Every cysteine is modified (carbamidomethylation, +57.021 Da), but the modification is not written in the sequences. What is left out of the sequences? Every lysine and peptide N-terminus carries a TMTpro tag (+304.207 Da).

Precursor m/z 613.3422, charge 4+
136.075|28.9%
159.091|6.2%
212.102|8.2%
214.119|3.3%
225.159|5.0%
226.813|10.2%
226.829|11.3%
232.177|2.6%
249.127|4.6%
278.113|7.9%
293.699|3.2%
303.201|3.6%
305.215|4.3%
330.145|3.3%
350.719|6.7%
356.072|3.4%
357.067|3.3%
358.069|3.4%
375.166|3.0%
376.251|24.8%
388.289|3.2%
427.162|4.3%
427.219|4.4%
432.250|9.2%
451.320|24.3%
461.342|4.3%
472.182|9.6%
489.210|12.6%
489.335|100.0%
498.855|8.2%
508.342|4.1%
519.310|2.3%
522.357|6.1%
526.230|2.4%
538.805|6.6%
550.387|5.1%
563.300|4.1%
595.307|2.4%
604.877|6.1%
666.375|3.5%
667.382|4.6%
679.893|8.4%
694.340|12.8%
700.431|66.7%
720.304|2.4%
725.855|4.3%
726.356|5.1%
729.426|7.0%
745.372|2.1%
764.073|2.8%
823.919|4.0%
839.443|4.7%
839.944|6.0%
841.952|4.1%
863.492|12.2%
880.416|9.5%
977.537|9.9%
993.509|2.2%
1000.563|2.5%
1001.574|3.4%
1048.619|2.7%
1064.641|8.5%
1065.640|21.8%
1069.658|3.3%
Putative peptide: EEMWLVGSSKDEK 0.90
Elemental formula: C90[13C]21H179N19[15N]6O33S
Monoisotopic mass: 2449.3344 Da
Matched intensity: 14%
Backbone bonds with an ion: 6 of 12
Measured neutral mass: 2449.340 Da
Residues the ladder does not order: E1-E2, G7-E12
Assigned peaks: 159.091 = W immonium | 305.215 = intact tag | 451.320 = y1 | 563.300 = b2 | 679.893 = y7²⁺ | 694.340 = b3 | 729.426 = y8²⁺ | 880.416 = b4 | 993.509 = b5

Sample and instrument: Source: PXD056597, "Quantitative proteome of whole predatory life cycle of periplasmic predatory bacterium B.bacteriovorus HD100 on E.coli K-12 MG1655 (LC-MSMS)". The sample is from Bdellovibrio bacteriovorus HD100. Conditions of this sample: strain: HD100 and K-12 MG1655; material: cell pellet; genotype: wild type; medium: Ca/HEPES buffer. Digestion enzyme: trypsin. The mass spectrometer used for acquisition was Orbitrap Fusion Lumos.